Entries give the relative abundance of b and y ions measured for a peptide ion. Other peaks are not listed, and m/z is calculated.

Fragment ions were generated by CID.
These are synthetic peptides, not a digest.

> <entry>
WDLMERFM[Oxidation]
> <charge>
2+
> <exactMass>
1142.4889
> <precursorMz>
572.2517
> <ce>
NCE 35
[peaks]
(166.0532,11) [y1]
(299.6363,7) [y4++]
(302.1135,61) [b2]
(313.1216,25) [y2]
(415.1976,46) [b3]
(416.1945,11) [b6++]
(421.6986,11) [y6++]
(469.2228,32) [y3]
(479.2121,7) [y7++]
(489.7287,25) [b7++]
(546.2381,18) [b4]
(598.2654,68) [y4]
(675.2807,7) [b5]
(729.3058,79) [y5]
(831.3818,18) [b6]
(842.3899,100) [y6]
(957.4169,18) [y7]
(978.4502,50) [b7]

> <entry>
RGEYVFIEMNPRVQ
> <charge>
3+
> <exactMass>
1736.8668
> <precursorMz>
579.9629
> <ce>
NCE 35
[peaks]
(246.1448,9) [y2]
(250.1530,5) [y4++]
(307.1745,3) [y5++]
(372.6947,14) [y6++]
(376.6899,10) [b6++]
(402.2459,3) [y3]
(433.2320,39) [b7++]
(437.2160,9) [y7++]
(493.7580,13) [y8++]
(497.7533,42) [b8++]
(499.2987,100) [y4]
(506.2358,10) [b4]
(563.2735,61) [b9++]
(567.2922,7) [y9++]
(605.3042,23) [b5]
(613.3416,51) [y5]
(616.8264,2) [y10++]
(620.2950,73) [b10++]
(668.8214,3) [b11++]
(744.3821,26) [y6]
(746.8719,34) [b12++]
(752.3726,42) [b6]
(762.8794,3) [y12++]
(791.3901,4) [y13++]
(796.4061,63) [b13++]
(865.4567,25) [b7]
(873.4247,18) [y7]
(986.5088,3) [y8]
(994.4993,38) [b8]
(1125.5398,3) [b9]
(1239.5826,2) [b10]

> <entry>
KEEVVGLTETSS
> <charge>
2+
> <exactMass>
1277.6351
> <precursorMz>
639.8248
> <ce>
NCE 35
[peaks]
(193.0819,1) [y2]
(258.1448,3) [b2]
(294.1296,6) [y3]
(387.1874,5) [b3]
(423.1722,5) [y4]
(428.7424,1) [b8++]
(486.2558,15) [b4]
(493.2637,3) [b9++]
(524.2198,67) [y5]
(543.7875,13) [b10++]
(585.3243,48) [b5]
(587.3035,18) [b11++]
(694.3254,35) [y7]
(755.4298,100) [b7]
(793.3938,21) [y8]
(856.4775,15) [b8]
(892.4622,3) [y9]
(985.5201,11) [b9]
(1021.5048,2) [y10]
(1086.5677,11) [b10]

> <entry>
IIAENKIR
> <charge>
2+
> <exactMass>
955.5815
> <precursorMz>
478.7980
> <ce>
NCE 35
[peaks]
(175.1190,4) [y1]
(227.1754,16) [b2]
(265.6741,2) [y4++]
(288.2030,4) [y2]
(298.2125,3) [b3]
(365.7140,58) [y6++]
(416.2980,2) [y3]
(422.2560,34) [y7++]
(427.2551,3) [b4]
(530.3409,12) [y4]
(659.3835,14) [y5]
(669.3930,2) [b6]
(730.4206,100) [y6]
(782.4771,5) [b7]
(843.5047,3) [y7]

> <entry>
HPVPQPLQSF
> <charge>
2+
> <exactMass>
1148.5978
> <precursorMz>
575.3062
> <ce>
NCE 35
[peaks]
(166.0863,6) [y1]
(235.1190,12) [b2]
(253.1183,37) [y2]
(328.6794,5) [b6++]
(334.1874,12) [b3]
(381.1768,15) [y3]
(385.2214,4) [b7++]
(431.2401,1) [b4]
(449.2507,14) [b8++]
(492.7667,100) [b9++]
(494.2609,3) [y4]
(559.2987,61) [b5]
(591.3137,47) [y5]
(656.3515,1) [b6]
(769.4355,28) [b7]
(816.4250,18) [y7]
(897.4941,72) [b8]
(915.4935,8) [y8]
(984.5261,11) [b9]